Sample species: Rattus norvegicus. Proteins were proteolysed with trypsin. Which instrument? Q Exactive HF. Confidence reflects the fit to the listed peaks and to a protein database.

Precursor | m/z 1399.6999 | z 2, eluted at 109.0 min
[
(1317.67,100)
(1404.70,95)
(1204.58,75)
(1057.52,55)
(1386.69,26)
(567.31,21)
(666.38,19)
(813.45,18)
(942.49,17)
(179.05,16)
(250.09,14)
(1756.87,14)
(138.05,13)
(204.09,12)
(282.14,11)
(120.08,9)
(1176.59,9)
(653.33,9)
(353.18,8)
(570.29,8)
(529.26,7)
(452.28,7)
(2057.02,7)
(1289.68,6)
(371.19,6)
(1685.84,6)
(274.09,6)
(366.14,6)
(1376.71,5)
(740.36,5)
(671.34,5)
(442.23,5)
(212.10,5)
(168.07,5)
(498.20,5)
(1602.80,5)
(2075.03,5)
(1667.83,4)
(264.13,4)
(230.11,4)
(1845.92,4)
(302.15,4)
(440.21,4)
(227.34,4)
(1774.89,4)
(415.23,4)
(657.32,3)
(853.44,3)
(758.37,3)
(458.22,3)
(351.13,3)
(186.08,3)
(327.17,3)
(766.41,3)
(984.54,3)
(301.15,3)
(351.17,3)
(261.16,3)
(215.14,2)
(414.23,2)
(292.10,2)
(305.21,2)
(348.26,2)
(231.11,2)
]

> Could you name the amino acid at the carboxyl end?
The residue is cysteine (C).

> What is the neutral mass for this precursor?
2797.385 Da, which is the difference m/z − 1.00728 multiplied by 2.

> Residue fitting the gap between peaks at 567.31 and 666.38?
Difference 99.07, in line with valine (V) (residue mass 99.07).

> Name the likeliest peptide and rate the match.
(tmtpro)-FDVFEDFISPTTAAQTLLFTAC(cam) (99%)

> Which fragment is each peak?
120.08	imm F
179.05	y1
212.10	internal QT-H2O
215.14	internal TL
230.11	internal QT
250.09	y2
261.16	internal FI
301.15	internal AQT
305.21	cleaved tag
351.13	y3
371.19	internal PTTA
414.23	internal AQTL
442.23	internal PTTAA
452.28	b1
498.20	y4
567.31	b2
570.29	internal PTTAAQ
666.38	b3
813.45	b4
942.49	b5
1057.52	b6
1176.59	a7
1204.58	b7
1289.68	a8
1317.67	b8
1376.71	a9
1386.69	b9-H2O
1404.70	b9
1602.80	b11
1685.84	b12-H2O
1756.87	b13-H2O
1774.89	b13
1845.92	b14
2057.02	b16-H2O
2075.03	b16